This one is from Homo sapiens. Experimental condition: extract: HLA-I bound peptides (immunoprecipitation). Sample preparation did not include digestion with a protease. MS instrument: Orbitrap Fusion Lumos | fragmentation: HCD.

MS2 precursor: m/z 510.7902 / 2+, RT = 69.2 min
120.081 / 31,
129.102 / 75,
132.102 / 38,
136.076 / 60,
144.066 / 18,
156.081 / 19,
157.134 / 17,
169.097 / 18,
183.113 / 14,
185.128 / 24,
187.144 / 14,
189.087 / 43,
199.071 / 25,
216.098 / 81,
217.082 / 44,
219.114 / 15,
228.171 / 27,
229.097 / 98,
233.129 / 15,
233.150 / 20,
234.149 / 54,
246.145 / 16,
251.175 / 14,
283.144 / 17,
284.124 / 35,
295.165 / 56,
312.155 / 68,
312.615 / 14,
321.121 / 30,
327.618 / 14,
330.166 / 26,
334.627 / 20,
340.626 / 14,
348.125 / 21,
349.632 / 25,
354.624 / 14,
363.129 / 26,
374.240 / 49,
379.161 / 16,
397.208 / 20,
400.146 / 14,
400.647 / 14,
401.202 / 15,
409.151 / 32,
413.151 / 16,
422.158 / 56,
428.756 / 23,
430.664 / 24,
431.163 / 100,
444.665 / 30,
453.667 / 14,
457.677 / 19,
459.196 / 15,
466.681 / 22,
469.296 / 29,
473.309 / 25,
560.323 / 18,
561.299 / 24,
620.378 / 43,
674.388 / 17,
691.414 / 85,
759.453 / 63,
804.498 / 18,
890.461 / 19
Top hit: DTIAFVKNI
Assignment confidence: 0.99
Could also be: none
Modified residues: none; Chemical formula: C47H77N11O14; Monoisotopic mass: 1019.5651 Da; Precursor mass error: +0.7 ppm; Cleavages seen: 7 of 8; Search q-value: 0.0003; Protein: Histidine ammonia-lyase (HAL, P42357); Location: 409-417
Matched peaks:
120.081 immonium F
132.102 y1
189.087 a2
199.071 b2-H2O
217.082 b2
246.145 y2
312.155 b3-H2O
330.166 b3
374.240 y3
401.202 b4
473.309 y4
620.378 y5
674.388 y6-NH3
691.414 y6
804.498 y7